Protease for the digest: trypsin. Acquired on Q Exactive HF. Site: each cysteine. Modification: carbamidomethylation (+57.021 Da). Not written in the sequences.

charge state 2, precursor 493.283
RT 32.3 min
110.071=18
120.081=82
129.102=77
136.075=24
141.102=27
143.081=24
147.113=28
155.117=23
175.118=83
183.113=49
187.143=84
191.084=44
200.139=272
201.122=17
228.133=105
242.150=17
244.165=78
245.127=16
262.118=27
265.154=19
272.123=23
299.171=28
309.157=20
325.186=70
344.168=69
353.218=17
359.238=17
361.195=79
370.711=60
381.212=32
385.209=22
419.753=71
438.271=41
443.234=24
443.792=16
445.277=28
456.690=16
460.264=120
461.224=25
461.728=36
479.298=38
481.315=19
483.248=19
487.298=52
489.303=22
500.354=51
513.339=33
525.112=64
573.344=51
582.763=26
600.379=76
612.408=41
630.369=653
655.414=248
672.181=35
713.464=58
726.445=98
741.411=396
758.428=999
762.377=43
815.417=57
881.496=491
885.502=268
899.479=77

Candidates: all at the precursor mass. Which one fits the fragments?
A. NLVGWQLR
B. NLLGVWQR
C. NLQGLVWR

NLQGLVWR, choice C.

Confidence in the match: confident, 99%
Assignments: 758.428: y6, 630.369: y5, 741.411: y6-NH3, 200.139: a2, 460.264: y3, 228.133: b2, 175.118: y1, 361.195: y2, 344.168: y2-NH3, 573.344: y4, 299.171: internal LQG, 443.234: y3-NH3, 242.150: internal LQ